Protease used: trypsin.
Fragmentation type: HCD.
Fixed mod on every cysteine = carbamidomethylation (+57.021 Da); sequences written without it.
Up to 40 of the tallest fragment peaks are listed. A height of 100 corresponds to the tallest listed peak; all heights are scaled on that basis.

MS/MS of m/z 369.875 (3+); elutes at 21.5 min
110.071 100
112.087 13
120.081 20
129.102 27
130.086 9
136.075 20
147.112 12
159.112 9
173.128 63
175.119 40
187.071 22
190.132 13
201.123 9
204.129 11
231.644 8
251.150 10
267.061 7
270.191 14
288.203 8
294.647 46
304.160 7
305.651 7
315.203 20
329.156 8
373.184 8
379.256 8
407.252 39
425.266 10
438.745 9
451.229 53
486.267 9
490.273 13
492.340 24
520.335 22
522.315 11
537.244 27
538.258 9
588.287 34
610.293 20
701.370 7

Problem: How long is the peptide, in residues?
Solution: 8 residues.

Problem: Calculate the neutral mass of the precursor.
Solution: (m/z − 1.00728) × 3 = 1106.603 Da.

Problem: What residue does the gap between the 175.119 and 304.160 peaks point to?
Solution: Observed 129.041, residue mass 129.043, matched to glutamate (E).

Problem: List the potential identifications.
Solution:
* RLHLHFER 90%

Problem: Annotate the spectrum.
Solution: 175.12 [y1], 304.16 [y2], 451.23 [y3], 588.29 [y4], 294.65 [y4++], 701.37 [y5], 270.19 [b2], 407.25 [b3], 204.13 [b3++], 520.34 [b4], 379.26 [a3], 492.34 [a4], 251.15 [internal LH], 110.07 [H immonium], 112.09 [R-NH3 immonium], 120.08 [F immonium]

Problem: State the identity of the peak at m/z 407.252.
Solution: The peak at m/z 407.252 belongs to b3, i.e. the first 3 residues (RLH), charge 1+.

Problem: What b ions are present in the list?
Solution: b2, b3 and b4.

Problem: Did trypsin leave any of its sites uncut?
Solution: Yes; the enzyme missed 1, after R1.

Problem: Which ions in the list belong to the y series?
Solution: y1, y2, y3, y4 and y5.